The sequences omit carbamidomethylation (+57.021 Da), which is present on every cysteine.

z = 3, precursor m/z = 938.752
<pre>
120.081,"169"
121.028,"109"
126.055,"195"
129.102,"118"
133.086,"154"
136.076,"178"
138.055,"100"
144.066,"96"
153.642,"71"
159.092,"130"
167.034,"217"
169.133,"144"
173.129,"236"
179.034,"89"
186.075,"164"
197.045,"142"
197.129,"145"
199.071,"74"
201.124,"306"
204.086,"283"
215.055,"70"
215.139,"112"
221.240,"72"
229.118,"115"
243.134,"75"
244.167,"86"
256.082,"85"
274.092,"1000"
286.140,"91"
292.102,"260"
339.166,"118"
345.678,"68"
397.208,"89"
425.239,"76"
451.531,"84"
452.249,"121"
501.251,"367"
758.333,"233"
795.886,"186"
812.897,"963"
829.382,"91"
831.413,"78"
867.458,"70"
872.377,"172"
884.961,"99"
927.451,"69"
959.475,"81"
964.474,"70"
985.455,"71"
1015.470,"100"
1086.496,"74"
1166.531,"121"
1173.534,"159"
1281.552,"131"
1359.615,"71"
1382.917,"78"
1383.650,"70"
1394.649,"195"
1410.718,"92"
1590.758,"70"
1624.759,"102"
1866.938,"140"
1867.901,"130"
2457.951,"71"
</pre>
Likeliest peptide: LEPSGPISTINPCPPCK with O-linked sugar of composition HexNAc1Hex1NeuAc2 (+947.323 Da) (unlocalised)
ID confidence: strong, 90%
Also possible: none close
Observed mass: 2813.234 Da
Interpreted peaks: y1-H2O+ at 129.10; HexNAc fragment at 138.06; HexNAc fragment at 144.07; IS-CO internal at 173.13; HexNAc-H2O at 186.08; IS internal at 201.12; HexNAc at 204.09; a2+ at 215.14; b2+ at 243.13; NeuAc-H2O at 274.09; NeuAc at 292.10; PSGP internal at 339.17; PSGPI internal at 452.25; y4+ at 501.25; y6+ at 758.33; y15++ at 812.90; y7+ at 872.38; y8+ at 985.46; y9+ at 1086.50; y10+ at 1173.53; y12+ at 1383.65; y15+ at 1624.76; Y0+ at 1866.94

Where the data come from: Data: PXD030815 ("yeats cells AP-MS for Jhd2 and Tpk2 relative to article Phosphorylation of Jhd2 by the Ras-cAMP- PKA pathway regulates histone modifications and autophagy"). Organism(s): Saccharomyces cerevisiae. Sample conditions: material: affinity-purified protein complexes from cell lysate; medium: YPD rich medium; time: grown to OD600 1.0; extract: anti-FLAG or IgG bead affinity purification, on-bead trypsin digest. Digestion was done with trypsin. Measured on Q Exactive HF (HCD).